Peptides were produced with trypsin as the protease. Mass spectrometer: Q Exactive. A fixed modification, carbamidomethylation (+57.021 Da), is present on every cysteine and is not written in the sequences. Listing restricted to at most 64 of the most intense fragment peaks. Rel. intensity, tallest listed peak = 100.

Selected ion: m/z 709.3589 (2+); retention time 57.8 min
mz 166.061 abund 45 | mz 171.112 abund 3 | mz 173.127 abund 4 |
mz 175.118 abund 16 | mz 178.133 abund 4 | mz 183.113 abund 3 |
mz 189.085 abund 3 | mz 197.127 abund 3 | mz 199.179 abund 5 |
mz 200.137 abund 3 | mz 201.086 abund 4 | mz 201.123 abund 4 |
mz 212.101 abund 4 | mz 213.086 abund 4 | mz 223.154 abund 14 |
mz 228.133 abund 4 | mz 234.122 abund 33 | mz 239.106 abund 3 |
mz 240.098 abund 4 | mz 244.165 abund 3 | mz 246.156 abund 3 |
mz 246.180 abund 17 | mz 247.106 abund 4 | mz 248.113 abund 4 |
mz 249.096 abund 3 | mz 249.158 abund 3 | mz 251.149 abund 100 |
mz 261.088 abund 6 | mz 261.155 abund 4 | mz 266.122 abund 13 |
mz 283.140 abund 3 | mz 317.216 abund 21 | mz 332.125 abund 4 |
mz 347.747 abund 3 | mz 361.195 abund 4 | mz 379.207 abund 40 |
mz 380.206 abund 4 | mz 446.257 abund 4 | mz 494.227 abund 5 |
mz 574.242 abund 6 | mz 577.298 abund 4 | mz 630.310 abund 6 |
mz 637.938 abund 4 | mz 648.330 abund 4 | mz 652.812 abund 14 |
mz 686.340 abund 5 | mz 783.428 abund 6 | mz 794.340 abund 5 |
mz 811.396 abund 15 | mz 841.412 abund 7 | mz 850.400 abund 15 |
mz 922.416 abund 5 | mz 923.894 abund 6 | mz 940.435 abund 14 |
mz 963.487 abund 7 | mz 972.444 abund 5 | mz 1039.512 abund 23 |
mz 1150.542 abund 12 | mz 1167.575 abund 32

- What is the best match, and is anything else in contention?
  IHQVEYAMEAVK, confident

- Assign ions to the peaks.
  246.180,y2 +VK
317.216,y3 +A
446.257,y4 +E
577.298,y5 +M
648.330,y6 +A
811.396,y7 +Y
940.435,y8 +E
1039.512,y9 +V
1167.575,y10 +Q
652.812,y11^2 +H
251.149,b2 +IH
379.207,b3 +Q
841.412,b7
972.444,b8 +M
922.416,y8-H2O
1150.542,y10-NH3
361.195,b3-H2O
223.154,a2
171.112,internal AV
200.137,internal QV-CO
201.086,internal EA
228.133,internal QV
261.088,internal ME
266.122,internal HQ
332.125,internal AME

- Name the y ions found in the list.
  y2, y3, y4, y5, y6, y7, y8, y9, y10 and y11.

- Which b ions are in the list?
  b2, b3, b7 and b8.